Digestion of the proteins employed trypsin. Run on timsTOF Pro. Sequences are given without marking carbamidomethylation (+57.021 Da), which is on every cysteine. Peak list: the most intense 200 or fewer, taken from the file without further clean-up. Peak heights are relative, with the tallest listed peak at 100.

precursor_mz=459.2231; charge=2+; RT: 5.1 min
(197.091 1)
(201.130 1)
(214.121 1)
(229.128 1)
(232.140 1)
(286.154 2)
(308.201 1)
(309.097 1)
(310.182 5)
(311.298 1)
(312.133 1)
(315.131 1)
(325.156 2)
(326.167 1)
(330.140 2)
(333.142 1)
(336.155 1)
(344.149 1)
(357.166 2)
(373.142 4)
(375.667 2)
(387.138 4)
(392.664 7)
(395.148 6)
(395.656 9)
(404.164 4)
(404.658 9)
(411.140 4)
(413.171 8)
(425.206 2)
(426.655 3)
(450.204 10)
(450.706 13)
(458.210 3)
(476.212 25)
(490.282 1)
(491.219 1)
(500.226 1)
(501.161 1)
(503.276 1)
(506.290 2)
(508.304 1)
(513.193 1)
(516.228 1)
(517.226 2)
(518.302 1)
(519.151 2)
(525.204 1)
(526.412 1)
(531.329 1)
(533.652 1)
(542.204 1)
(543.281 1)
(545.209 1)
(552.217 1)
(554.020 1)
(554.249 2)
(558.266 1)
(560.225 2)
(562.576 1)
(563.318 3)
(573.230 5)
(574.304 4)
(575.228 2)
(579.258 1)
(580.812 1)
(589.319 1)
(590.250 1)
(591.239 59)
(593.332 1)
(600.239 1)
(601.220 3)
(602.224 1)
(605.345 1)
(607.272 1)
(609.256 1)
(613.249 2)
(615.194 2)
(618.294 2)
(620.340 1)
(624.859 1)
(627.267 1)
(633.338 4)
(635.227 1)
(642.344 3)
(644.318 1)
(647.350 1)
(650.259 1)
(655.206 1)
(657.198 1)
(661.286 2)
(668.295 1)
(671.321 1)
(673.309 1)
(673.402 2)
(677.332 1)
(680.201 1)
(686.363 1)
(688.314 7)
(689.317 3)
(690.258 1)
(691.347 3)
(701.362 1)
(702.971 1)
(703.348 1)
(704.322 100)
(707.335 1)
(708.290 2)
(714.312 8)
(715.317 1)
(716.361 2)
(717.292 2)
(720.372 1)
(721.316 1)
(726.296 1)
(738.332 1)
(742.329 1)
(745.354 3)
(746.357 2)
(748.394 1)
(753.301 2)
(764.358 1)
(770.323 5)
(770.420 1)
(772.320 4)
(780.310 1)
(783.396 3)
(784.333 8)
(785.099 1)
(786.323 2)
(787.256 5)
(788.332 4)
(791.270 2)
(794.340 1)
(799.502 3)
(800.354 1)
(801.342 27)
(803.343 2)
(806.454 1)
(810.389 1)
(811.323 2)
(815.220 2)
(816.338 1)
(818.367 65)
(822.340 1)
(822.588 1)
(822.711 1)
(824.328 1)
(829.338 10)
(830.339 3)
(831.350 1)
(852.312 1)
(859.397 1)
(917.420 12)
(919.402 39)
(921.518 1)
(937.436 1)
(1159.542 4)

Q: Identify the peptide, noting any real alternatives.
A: VNIDEN(+0.98)GR (85%)

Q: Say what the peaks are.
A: 197.09 b2-NH3+ | 214.12 b2+ | 232.14 y2+ | 310.18 b3-NH3+ | 330.14 y3-NH3+ | 344.15 y6-NH3++ | 425.21 b4-NH3+ | 450.71 precursor-NH3++ | 476.21 y4+ | 554.25 b5-NH3+ | 573.23 y5-H2O+ | 591.24 y5+ | 668.30 b6-H2O+ | 704.32 y6+ | 726.30 b7-NH3+ | 800.35 y7-H2O+ | 801.34 y7-NH3+ | 818.37 y7+